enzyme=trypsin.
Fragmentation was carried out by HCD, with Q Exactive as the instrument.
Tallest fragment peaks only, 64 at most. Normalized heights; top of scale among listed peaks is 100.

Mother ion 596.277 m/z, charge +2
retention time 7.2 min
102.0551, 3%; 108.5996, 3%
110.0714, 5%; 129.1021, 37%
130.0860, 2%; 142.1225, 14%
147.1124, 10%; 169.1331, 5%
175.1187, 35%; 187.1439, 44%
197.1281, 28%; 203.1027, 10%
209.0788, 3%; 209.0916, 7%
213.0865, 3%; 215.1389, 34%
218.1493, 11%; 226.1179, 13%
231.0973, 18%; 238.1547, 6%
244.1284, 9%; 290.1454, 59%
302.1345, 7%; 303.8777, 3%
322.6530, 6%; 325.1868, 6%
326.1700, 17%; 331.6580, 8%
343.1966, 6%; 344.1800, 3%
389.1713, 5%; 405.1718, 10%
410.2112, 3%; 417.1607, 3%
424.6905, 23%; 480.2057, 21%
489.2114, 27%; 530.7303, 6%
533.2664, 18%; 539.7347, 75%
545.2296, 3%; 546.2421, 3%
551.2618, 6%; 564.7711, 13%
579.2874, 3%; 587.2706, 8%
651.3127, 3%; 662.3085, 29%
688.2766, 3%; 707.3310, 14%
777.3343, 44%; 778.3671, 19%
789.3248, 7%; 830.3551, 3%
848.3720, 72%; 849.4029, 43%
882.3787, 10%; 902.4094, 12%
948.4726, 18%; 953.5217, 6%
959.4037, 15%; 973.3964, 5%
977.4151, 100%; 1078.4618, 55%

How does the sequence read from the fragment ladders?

Neutral precursor mass: 1190.539 Da, from m/z 596.277 at charge 2+.

From the C-terminus, the y series, with water plus one proton (19.018) as its origin:
y1 175.1187: +156.1009 = R
y2 290.1454: +115.0267 = D
y3 405.1718: +115.0264 = maybe D
y4 533.2664: +128.0946 = K
y5 662.3085: +129.0421 = E
y6 777.3343: +115.0258 = D
y7 848.3720: +71.0377 = A
y8 977.4151: +129.0431 = E
y9 1078.4618: +101.0467 = T
From the final y ion to the full peptide (MH+): 113.08 = L/I

b series, N-terminal end first, starting from the mass of a proton (1.007):
b2 215.1389: +214.1316 = a gap that fits L/I + T (order open)
b3 344.1800: +129.0411 = E
b ion 902.4094: +558.2294 = a gap (residues unknown)
What remains between the final b ion and the whole peptide (MH+, less water)? 271.13 = a gap that fits D + R (order open)

Result: LTEADEK<115.0264>DR, incomplete where a mass is shown. Each L may be isoleucine.

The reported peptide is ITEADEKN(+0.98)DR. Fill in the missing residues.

115.0264: N(+0.98), 115.027 by calculation
Peptide mass: 1190.542 Da (calculated).

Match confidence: 0.99
Fragment ions: {"175.1187": "y1", "290.1454": "y2", "405.1718": "y3", "533.2664": "y4", "662.3085": "y5", "331.6580": "y5++", "777.3343": "y6", "389.1713": "y6++", "848.3720": "y7", "424.6905": "y7++", "977.4151": "y8", "489.2114": "y8++", "1078.4618": "y9", "539.7347": "y9++", "215.1389": "b2", "344.1800": "b3", "902.4094": "b8", "322.6530": "y5-H2O++", "830.3551": "y7-H2O", "959.4037": "y8-H2O", "480.2057": "y8-H2O++", "530.7303": "y9-H2O++", "197.1281": "b2-H2O", "326.1700": "b3-H2O", "187.1439": "a2", "587.2706": "prec-H2O++", "203.1027": "int TE-CO", "213.0865": "int TE-H2O", "231.0973": "int TE", "244.1284": "int KN(+0.98)", "302.1345": "int TEA", "417.1607": "int TEAD", "102.0551": "imm(E)"}